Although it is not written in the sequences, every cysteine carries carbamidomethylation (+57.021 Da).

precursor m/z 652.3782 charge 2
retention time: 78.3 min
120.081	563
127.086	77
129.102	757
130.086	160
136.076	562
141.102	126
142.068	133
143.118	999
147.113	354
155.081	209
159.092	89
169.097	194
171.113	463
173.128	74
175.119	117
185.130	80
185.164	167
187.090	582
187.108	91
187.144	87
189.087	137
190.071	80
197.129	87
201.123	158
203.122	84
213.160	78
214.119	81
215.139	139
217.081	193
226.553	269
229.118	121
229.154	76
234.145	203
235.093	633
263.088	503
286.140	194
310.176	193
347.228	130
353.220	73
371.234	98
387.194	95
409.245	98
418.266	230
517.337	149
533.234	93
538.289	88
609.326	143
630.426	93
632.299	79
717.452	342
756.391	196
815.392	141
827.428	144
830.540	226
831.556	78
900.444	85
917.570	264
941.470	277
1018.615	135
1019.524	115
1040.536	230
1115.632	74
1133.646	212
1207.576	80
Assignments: 129.10 y1-H2O, 130.09 y1-NH3, 143.12 a2, 147.11 y1, 171.11 b2, 234.15 y2, 286.14 b3, 347.23 y3, 387.19 b4, 418.27 y4, 517.34 y5, 630.43 y6, 717.45 y7, 830.54 y8, 917.57 y9, 1018.62 y10, 1115.63 y11-H2O, 1133.65 y11
Best candidate: GLDTSLSIVALSK
Posterior probability: 0.99
PTMs: none | Elemental formula: C57H102N14O20 | Monoisotopic mass: 1302.7395 Da | Mass error: +1.8 ppm | Explained intensity: 39% | Bond coverage: 11 of 12 | Order not shown by the fragments: G1-L2
Probably co-isolated: MMVNAFAEVYK (2+), giving 263.09 b2, 310.18 y2, 409.25 y3, 538.29 y4, 609.33 y5, 756.39 y6, 827.43 y7, 941.47 y8, 1040.54 y9

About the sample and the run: Sample from Fervidobacterium pennivorans DSM 9078. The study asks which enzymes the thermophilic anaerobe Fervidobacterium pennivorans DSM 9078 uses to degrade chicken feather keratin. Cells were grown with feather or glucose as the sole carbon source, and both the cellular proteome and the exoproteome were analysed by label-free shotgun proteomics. Experimental condition: strain: DSM 9078; genome: CP003260. Digestion of the proteins employed trypsin. The experiment used Orbitrap Exploris 480 as its mass spectrometer.